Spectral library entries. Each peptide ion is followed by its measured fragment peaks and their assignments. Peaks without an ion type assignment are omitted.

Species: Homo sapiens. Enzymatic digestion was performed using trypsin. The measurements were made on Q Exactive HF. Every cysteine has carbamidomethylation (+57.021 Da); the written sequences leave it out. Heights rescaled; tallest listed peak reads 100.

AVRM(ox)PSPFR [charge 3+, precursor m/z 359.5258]
112.087 : 3 R-NH3 immonium
120.081 : 100 F immonium
157.108 : 6 y1-H2O
158.092 : 2 y1-NH3
175.119 : 32 y1
210.123 : 16 y3 2+
229.117 : 2 b4-NH3 2+
245.127 : 5 y4-NH3 2+
305.160 : 7 y2-NH3
322.187 : 30 y2
401.226 : 3 y3-H2O
402.215 : 6 y3-NH3
419.239 : 88 y3
506.271 : 31 y4
543.304 : 35 a5
571.299 : 44 b5
630.334 : 5 a6
658.333 : 3 b6
ID confidence: 85%

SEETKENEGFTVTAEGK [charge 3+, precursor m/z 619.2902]
129.102 : 38 y1-H2O
130.086 : 4 y1-NH3
147.113 : 10 y1
173.092 : 4 int(TA)
173.128 : 23 int(TV-CO)
177.102 : 4 int(GF-CO)
186.123 : 4 y2-H2O
189.087 : 95 a2
199.072 : 5 b2-H2O
201.124 : 11 int(TV)
204.134 : 42 y2
205.097 : 4 int(GF)
217.082 : 73 b2
230.150 : 4 int(TK)
302.134 : 4 int(TAE)
306.144 : 4 int(GFT)
315.165 : 14 y3-H2O
333.177 : 24 y3
346.123 : 10 b3
404.215 : 26 y4
447.176 : 10 b4
488.240 : 6 y5-NH3
505.262 : 100 y5
604.330 : 56 y6
686.298 : 5 b6-H2O
704.315 : 4 b6
705.379 : 88 y7
755.867 : 4 y14 2+
811.381 : 12 y15-H2O 2+
818.354 : 4 b7
820.391 : 6 y15 2+
852.445 : 17 y8
909.469 : 28 y9
986.409 : 5 b9-H2O
1004.416 : 24 b9
1281.603 : 4 y12
ID confidence: 99%

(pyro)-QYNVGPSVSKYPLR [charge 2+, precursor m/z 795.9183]
127.086 : 3 int(GP-CO)
136.076 : 15 Y immonium
155.082 : 6 int(GP)
175.119 : 16 y1
247.109 : 8 a2
275.103 : 11 b2
385.256 : 45 y3
389.145 : 95 b3
460.219 : 33 a4
488.214 : 21 b4
523.804 : 17 y9 2+
528.207 : 3 b5-NH3
545.236 : 16 b5
548.318 : 23 y4
552.314 : 34 y10 2+
601.849 : 15 y11 2+
658.865 : 7 y12 2+
676.417 : 11 y5
763.447 : 46 y6
786.915 : 3 prec-H2O 2+
787.412 : 3 prec-NH3 2+
862.512 : 11 y7
1046.599 : 57 y9
1103.621 : 100 y10
1202.697 : 6 y11
1206.583 : 8 b11
ID confidence: 99%

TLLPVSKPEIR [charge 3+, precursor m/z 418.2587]
158.093 : 2 y1-NH3
175.119 : 10 y1
183.149 : 6 int(LP-CO)
187.144 : 100 a2
197.128 : 14 b2-H2O
211.144 : 6 int(LP)
215.139 : 46 b2
216.134 : 13 int(SK)
257.652 : 1 y4 2+
271.176 : 2 y2-NH3
284.161 : 6 int(PVS)
288.203 : 20 y2
310.215 : 1 b3-H2O
315.200 : 1 int(VSK)
328.222 : 2 b3
412.253 : 3 prec-H2O 3+
414.749 : 3 y7 2+
463.276 : 18 y8 2+
497.269 : 1 y4-NH3
514.298 : 35 y4
519.817 : 5 y9 2+
638.351 : 31 int(PVSKPE)
642.394 : 5 y5
711.411 : 2 y6-H2O
729.425 : 54 y6
828.495 : 16 y7
925.541 : 4 y8
ID confidence: 99%

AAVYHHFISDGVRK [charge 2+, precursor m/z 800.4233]
115.087 : 4 a2
136.076 : 5 Y immonium
143.081 : 3 b2
242.150 : 33 b3
273.134 : 8 int(YH-CO)
275.124 : 10 int(HH)
301.129 : 12 int(YH)
303.214 : 3 y2
377.216 : 8 a4
400.198 : 3 int(VYH)
405.212 : 3 b4
438.188 : 4 int(YHH)
459.303 : 74 y4
514.276 : 34 a5
529.791 : 9 y9 2+
542.272 : 46 b5
574.334 : 4 y5
598.319 : 22 y10 2+
651.340 : 18 a6
661.363 : 24 y6
679.331 : 30 b6
679.852 : 15 y11 2+
727.364 : 4 b13 2+
774.448 : 30 y7
791.417 : 19 prec-H2O 2+
903.504 : 3 y8-H2O
904.489 : 3 y8-NH3
921.516 : 67 y8
939.483 : 12 b8
1040.565 : 3 y9-H2O
1058.576 : 100 y9
1141.537 : 30 b10
1195.632 : 35 y10
1358.693 : 13 y11
ID confidence: 99%